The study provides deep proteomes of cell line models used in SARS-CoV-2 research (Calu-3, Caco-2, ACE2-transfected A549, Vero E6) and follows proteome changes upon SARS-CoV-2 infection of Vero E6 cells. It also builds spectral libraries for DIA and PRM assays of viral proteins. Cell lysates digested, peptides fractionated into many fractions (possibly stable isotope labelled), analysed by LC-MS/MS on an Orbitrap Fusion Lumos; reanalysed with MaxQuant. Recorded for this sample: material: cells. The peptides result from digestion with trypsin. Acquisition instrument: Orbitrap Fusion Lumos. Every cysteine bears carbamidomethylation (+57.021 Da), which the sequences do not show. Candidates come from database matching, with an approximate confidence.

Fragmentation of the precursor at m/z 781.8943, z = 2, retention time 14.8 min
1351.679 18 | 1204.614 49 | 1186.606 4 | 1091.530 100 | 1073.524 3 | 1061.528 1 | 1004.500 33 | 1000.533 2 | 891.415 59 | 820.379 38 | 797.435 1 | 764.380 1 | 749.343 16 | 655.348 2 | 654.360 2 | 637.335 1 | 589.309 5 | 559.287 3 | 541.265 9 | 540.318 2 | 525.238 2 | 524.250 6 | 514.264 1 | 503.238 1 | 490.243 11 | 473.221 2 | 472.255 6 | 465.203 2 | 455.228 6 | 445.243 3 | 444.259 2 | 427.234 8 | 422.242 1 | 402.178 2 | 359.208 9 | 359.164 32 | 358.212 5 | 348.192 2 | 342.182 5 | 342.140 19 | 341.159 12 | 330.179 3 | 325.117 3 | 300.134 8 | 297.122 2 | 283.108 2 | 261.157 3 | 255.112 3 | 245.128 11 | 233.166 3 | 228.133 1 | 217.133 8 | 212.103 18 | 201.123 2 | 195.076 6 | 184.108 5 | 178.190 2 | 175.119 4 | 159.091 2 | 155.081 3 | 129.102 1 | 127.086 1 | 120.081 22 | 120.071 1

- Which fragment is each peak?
  175.119 = y1, 490.243 = y4, 589.309 = y5, 749.343 = y6, 820.379 = y7, 891.415 = y8, 1004.500 = y9, 1091.530 = y10, 1204.614 = y11, 1351.679 = y12, 212.103 = b2, 472.255 = b4, 559.287 = b5, 473.221 = y4-NH3, 402.178 = y7-NH3++, 1186.606 = y11-H2O, 195.076 = b2-NH3, 341.159 = b3-H2O, 342.140 = b3-NH3, 455.228 = b4-NH3, 654.360 = b6-H2O, 655.348 = b6-NH3, 184.108 = a2, 444.259 = a4, 201.123 = int(LS), 217.133 = int(PF-CO), 233.166 = int(FL-CO), 245.128 = int(PF), 261.157 = int(FL), 330.179 = int(FLS-H2O), 348.192 = int(FLS), 358.212 = int(PFL), 445.243 = int(PFLS), 120.081 = F immonium

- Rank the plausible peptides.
  * NPFLSLAACVMPSR - 99%